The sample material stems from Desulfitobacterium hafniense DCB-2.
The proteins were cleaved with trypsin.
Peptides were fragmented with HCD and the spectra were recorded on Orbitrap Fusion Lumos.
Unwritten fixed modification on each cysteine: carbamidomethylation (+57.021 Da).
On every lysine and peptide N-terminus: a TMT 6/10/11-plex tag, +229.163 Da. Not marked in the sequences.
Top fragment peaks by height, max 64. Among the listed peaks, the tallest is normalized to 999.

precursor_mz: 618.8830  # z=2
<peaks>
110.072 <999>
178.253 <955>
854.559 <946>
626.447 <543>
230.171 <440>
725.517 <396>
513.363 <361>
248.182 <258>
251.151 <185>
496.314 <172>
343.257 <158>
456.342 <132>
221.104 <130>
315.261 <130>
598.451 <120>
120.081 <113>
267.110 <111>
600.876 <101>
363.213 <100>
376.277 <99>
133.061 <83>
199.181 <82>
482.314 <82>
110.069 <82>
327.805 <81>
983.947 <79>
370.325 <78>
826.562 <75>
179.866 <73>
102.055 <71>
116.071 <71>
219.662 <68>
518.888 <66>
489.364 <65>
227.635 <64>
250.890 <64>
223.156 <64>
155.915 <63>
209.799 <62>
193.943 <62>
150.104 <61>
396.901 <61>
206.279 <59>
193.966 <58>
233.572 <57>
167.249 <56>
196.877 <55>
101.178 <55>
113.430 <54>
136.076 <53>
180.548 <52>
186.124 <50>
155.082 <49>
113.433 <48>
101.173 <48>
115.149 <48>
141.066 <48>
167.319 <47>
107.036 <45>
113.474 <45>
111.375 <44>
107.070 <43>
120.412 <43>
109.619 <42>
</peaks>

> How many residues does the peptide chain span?
The peptide is 9 residues long.

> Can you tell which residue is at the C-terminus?
N, that is, asparagine.

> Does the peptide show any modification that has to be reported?
The answer is no.

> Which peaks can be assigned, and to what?
  133.06 y1
  343.26 b1
  456.34 b2
  513.36 b3
  626.45 b4
  725.52 b5
  854.56 b6
  496.31 b7²⁺
  315.26 a1
  598.45 a4
  826.56 a6
  223.16 int(HL-CO)
  251.15 int(HL)
  267.11 int(EH)
  102.06 E immonium
  110.07 H immonium
  230.17 intact tag

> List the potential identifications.
LIGIVEHLN, probability 0.99

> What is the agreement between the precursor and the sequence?
That is an error of +6.0 ppm, since the calculated m/z is 618.8793.